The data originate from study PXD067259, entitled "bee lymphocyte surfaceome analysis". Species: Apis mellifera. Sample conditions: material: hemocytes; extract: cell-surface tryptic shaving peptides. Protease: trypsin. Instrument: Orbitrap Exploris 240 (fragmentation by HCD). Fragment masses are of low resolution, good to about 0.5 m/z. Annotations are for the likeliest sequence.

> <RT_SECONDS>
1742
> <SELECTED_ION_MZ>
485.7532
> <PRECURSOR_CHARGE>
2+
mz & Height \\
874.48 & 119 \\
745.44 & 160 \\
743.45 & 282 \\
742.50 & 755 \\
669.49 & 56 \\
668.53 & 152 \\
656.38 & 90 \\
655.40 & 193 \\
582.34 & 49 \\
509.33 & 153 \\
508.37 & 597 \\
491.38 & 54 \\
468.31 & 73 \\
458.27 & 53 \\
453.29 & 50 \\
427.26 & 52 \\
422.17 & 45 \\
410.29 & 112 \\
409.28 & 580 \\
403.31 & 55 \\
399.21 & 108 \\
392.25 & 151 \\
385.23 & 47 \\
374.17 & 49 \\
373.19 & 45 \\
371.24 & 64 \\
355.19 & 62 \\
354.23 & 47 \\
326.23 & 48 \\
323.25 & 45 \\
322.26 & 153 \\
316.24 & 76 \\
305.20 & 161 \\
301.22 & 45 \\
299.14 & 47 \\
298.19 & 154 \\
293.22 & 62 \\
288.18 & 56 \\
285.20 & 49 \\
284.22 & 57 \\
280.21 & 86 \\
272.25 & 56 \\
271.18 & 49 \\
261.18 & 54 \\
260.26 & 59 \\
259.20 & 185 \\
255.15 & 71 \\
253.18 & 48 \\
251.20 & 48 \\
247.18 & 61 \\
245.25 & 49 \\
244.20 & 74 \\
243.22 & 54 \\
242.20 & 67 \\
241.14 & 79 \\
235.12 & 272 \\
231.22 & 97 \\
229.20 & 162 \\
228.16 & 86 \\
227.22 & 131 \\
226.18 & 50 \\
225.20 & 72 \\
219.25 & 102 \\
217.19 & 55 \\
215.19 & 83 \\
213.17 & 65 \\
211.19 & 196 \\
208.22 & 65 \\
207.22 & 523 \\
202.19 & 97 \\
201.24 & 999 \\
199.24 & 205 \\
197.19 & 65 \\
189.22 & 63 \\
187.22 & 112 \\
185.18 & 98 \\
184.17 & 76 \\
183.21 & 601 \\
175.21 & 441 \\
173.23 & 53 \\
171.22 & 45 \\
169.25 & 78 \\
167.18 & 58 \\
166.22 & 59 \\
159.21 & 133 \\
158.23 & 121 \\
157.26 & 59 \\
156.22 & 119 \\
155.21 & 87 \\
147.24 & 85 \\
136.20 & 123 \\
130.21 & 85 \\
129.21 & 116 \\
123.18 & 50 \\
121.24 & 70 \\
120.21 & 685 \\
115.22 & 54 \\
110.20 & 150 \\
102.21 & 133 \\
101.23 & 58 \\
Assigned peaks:
* 102.21 = a1
* 120.21 = F immonium
* 175.21 = y1
* 201.24 = a2
* 211.19 = b2-H2O
* 229.20 = b2
* 288.18 = a3
* 298.19 = b3-H2O
* 305.20 = y2-NH3
* 316.24 = b3
* 322.26 = y2
* 392.25 = y3-NH3
* 409.28 = y3
* 410.29 = y3 13C
* 491.38 = y4-NH3
* 508.37 = y4
* 509.33 = y4 13C
* 655.40 = y5
* 656.38 = y5 13C
* 742.50 = y6
* 743.45 = y6 13C
Interpretation: EVSFVSFR [very strong]
Calculated monoisotopic mass: 969.4920 Da
Error: -0.1 ppm
Backbone bonds with an ion: 6 of 7
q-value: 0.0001
Protein match: Laminin subunit alpha (LOC412663, A0A7M7MR84)
Protein positions: 2248-2255
Organism: Apis mellifera
Observed mass: 969.492 Da